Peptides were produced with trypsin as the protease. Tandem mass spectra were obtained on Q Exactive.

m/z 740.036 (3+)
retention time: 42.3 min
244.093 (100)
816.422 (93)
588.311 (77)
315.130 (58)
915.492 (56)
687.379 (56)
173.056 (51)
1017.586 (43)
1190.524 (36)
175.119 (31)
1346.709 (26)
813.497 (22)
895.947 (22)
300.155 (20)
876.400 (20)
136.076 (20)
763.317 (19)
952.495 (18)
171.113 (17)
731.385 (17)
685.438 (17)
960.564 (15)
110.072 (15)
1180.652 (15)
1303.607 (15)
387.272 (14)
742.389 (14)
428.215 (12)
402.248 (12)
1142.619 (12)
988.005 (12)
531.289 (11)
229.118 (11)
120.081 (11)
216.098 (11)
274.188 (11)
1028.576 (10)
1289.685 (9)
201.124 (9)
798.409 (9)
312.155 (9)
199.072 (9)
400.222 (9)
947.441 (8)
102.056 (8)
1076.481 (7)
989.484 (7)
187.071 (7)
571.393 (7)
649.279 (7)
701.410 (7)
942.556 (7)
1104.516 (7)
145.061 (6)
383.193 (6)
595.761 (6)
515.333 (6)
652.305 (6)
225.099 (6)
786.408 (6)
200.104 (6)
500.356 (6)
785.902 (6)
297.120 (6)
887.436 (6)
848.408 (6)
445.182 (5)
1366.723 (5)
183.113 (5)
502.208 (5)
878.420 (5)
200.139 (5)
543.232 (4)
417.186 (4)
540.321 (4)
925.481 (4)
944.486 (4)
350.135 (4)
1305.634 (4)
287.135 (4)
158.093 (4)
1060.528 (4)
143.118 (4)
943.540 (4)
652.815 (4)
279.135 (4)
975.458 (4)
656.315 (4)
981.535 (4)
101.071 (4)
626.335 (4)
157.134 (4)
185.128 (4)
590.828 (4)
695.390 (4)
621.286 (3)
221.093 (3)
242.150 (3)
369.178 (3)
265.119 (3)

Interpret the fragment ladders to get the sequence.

Precursor at m/z 740.036 and 3+, hence neutral mass 2217.086 Da.

Beginning at water plus a proton (19.018), read the y ions from the C-terminus:
y1 175.119: +156.101 = R
y2 274.188: +99.069 = V
y3 402.248: +128.060 = Q
y4 531.289: +129.041 = E
y5 588.311: +57.022 = G
y6 687.379: +99.068 = V
y7 816.422: +129.043 = E
y8 915.492: +99.070 = V
y9 1028.576: +113.084 = L/I
y10 1142.619: +114.043 = N
y11 1289.685: +147.066 = F
y12 1346.709: +57.024 = G
Whole peptide (MH+) minus the last y ion: 871.38 = a stretch that the mass alone does not identify

Take a proton (1.007) as the start and read the b series from the N-terminus:
b2 173.056: +172.049 = a gap consistent with D + G
b3 244.093: +71.037 = A
b4 315.130: +71.037 = A
b5 428.215: +113.085 = L/I
b? 1076.481: +648.266 = a stretch that the mass alone does not identify
b? 1190.524: +114.043 = N
b? 1303.607: +113.083 = L/I

The complement of y 1346.709 lies 444.18 from b 428.215: a stretch that the mass alone does not identify

From these steps alone: [172.049 Da]AAL[444.18 Da]GFNLVEVGEQVR. L is written for L/I.

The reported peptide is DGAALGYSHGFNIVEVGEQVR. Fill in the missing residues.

Gap 172.049 -> DG (172.048)
Gap 444.18 -> GYSH (444.176)
The peptide's calculated mass is 2217.081 Da.

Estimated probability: 99%
Peak identities:
244.093 b3+
816.422 y7+
588.311 y5+
315.130 b4+
915.492 y8+
687.379 y6+
173.056 b2+
1190.524 b12+
175.119 y1+
1346.709 y12+
895.947 y16++
136.076 immonium Y
952.495 y17++
171.113 int LG
110.072 immonium H
1303.607 b13+
742.389 y13++
428.215 b5+
402.248 y3+
1142.619 y10+
988.005 y18++
531.289 y4+
229.118 int VE
120.081 immonium F
216.098 a3+
274.188 y2+
1028.576 y9+
1289.685 y11+
201.124 int VE-CO
798.409 y7-H2O+
400.222 a5+
102.056 immonium E
1076.481 b11+
187.071 int GE
145.061 a2+
595.761 b12++
652.305 b13++
225.099 int SH
786.408 y14++ iso1
200.104 int GAA
785.902 y14++
297.120 b4-H2O+
887.436 y16-NH3++
445.182 int GYSH
287.135 a4+
158.093 y1-NH3+
143.118 int LG-CO
101.071 immonium Q
157.134 int AL-CO
185.128 int AL
221.093 int GY
242.150 int ALG